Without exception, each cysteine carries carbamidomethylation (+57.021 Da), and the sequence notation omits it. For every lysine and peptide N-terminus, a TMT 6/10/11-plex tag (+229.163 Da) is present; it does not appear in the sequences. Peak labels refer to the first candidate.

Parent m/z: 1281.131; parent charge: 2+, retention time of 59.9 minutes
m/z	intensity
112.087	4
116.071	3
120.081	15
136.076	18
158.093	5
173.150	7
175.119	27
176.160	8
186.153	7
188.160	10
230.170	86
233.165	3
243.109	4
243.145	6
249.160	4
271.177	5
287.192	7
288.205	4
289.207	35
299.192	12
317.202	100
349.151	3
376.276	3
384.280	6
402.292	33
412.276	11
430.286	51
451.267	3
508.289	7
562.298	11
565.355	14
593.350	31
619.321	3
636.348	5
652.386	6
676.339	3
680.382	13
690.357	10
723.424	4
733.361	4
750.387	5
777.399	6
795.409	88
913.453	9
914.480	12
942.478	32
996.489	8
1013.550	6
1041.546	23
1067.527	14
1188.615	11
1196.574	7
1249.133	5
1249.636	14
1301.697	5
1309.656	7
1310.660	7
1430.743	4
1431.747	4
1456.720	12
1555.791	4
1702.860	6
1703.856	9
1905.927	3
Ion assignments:
- 175.12: y1
- 288.21: y2
- 451.27: y3
- 508.29: y4
- 636.35: y5
- 750.39: y6
- 913.45: y7
- 317.20: b1
- 430.29: b2
- 593.35: b3
- 680.38: b4
- 795.41: b5
- 942.48: b6
- 1041.55: b7
- 1188.62: b8
- 1301.70: b9
- 1430.74: b10
- 158.09: y1-NH3
- 271.18: y2-NH3
- 619.32: y5-NH3
- 733.36: y6-NH3
- 996.49: y8-CH4SO
- 1067.53: y9-CH4SO
- 1196.57: y10-CH4SO
- 1309.66: y11-CH4SO
- 1456.72: y12-CH4SO
- 1555.79: y13-CH4SO
- 1702.86: y14-CH4SO
- 412.28: b2-H2O
- 777.40: b5-H2O
- 289.21: a1
- 402.29: a2
- 565.36: a3
- 652.39: a4
- 914.48: a6
- 1013.55: a7
- 1249.13: parent-CH4SO²⁺
- 243.11: int. NQ
- 349.15: int. QGY
- 112.09: imm(R-NH3)
- 120.08: imm(F)
- 136.08: imm(Y)
- 230.17: intact tag
- 1249.64: parent-CH4SO²⁺+i
- 1310.66: y11-CH4SO+i
- 1431.75: b10+i
- 1703.86: y14-CH4SO+i
Best match: SIYSDFVFLEAM[+15.9949]YNQGYIR (99%)
Molecular formula: C116[13C]4H174N25[15N]O34S | Calculated monoisotopic mass: 2560.2511 Da | Cleavages seen: 17 of 18 | Protein: NADH dehydrogenase [ubiquinone] 1 alpha subcomplex subunit 10, mitochondrial (Ndufa10, Q99LC3) | Protein positions: 162-180 | Residues the ladder does not order: A11-M12

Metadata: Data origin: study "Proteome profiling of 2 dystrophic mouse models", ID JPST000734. Sample species: Mus musculus. Experimental condition: strain: C57BL/6 background; material: tibialis anterior muscle; health: mixed: healthy and Duchenne muscular dystrophy models; time: 16 weeks of age; multiplexed genotypes: wild type, mdx, mdx52 (3 mice each); fraction: IEF fraction 38. Digest: trypsin. The mass spectrometer used was Q Exactive, with HCD as the fragmentation method.